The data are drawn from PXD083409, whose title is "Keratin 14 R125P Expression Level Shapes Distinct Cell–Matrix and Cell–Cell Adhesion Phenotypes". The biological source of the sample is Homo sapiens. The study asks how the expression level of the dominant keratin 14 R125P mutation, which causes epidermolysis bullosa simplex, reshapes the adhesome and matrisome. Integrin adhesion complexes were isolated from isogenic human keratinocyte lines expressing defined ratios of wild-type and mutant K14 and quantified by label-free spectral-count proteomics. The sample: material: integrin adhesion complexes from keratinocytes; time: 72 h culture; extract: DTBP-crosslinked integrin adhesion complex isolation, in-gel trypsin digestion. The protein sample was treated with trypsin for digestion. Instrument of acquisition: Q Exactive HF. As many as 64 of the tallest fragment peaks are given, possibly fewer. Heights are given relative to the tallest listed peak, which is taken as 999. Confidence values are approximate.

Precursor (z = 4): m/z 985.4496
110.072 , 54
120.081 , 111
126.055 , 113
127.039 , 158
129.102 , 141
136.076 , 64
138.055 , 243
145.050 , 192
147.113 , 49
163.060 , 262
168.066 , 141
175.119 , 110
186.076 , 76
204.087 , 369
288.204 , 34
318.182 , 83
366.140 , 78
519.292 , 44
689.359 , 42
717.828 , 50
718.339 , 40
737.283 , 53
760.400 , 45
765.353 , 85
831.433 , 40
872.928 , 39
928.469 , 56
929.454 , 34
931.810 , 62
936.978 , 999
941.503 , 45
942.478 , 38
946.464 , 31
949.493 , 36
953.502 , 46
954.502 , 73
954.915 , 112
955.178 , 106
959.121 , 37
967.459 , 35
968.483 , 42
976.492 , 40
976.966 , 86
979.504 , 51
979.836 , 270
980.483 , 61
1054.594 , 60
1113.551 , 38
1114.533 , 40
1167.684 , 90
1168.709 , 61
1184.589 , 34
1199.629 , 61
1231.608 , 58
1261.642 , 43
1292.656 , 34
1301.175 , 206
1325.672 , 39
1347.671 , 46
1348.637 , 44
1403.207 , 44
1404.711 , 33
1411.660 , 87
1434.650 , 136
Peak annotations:
175.119 → y1 +R
737.283 → y6
941.503 → b8
1054.594 → b9 +L
1167.684 → b10 +L
519.292 → b9-NH3 2+
138.055 → HexNAc fragment
168.066 → HexNAc-2H2O
186.076 → HexNAc-H2O
204.087 → HexNAc
366.140 → HexHexNAc
1199.629 → Y0 2+
1301.175 → Y1 2+
Peptide: KIESINQQLLPLGN(HexNAc2Hex7)ISDNMDR
Confidence: 90%
Precursor mass error: +2.2 ppm | Share of listed intensity explained: 26% | Backbone bonds with an ion: 5 of 20 | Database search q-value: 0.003 | Protein: Laminin subunit alpha-3 (LAMA3, Q16787) | Position in protein: 2352-2372